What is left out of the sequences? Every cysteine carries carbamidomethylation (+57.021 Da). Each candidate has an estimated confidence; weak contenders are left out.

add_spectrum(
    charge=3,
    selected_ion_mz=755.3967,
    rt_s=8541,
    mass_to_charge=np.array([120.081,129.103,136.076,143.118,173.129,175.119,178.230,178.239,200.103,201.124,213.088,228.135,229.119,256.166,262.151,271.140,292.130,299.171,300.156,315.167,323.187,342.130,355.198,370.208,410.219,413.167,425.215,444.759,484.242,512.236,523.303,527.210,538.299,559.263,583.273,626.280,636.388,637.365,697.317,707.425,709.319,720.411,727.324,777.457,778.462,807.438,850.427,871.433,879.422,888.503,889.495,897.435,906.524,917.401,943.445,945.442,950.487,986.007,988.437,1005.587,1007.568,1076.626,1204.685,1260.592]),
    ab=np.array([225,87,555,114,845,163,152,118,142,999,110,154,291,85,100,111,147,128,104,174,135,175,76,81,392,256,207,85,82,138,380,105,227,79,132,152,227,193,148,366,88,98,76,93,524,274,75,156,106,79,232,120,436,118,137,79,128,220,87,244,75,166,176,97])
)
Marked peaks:
| m/z | ion |
|---|---|
| 136.08 | immonium Y |
| 173.13 | a2 |
| 200.10 | int QA |
| 201.12 | b2 |
| 213.09 | int PD |
| 228.14 | int IN |
| 256.17 | int AAI |
| 271.14 | int QAA |
| 292.13 | int AYG |
| 299.17 | int AVQ |
| 300.16 | int EAV |
| 315.17 | b3 |
| 323.19 | y3 |
| 342.13 | int PDE |
| 370.21 | int AAVQ |
| 410.22 | y4 |
| 413.17 | int PDEA |
| 444.76 | y9-H2O++ |
| 512.24 | int PDEAV |
| 523.30 | y5 |
| 583.27 | int PDEAVA |
| 636.39 | y6 |
| 707.43 | y7 |
| 709.32 | b7-H2O |
| 727.32 | b7 |
| 778.46 | y8 |
| 879.42 | b9-H2O |
| 888.50 | y9-H2O |
| 889.50 | y9-NH3 |
| 897.44 | b9 |
| 906.52 | y9 |
| 1005.59 | y10 |
| 1076.63 | y11 |
| 1204.69 | y13 |
Top hit: SINPDEAVAYGAAVQAAILSGDK(+4.03)
Estimated confidence: 99%
Other candidates: none in contention
Modifications: a SILAC label on K23
Precursor mass error: +2.2 ppm
Backbone bonds with an ion: 14 of 22
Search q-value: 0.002
Source protein: Heat shock cognate 71 kDa protein (HSPA8, P11142)
Organism: Homo sapiens
Order not fixed by the main ion series: S1-I2, P4-A7, V8-A9, G11-A12, G21-K23

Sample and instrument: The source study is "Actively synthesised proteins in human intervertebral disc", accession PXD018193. The sample was prepared from Homo sapiens. Sample details: material: nucleus pulposus; clinical group: adolescent idiopathic scoliosis (young, non-degenerated); treatment: ex vivo explant culture with heavy arginine and lysine in hypoxia (1% oxygen); time: 7 days; medium: arginine- and lysine-free alpha-MEM with 10% dialysed FBS, Arg6 and Lys4. Digestion protease: trypsin. Instrument used: Orbitrap Fusion Lumos. Fragmentation used: HCD.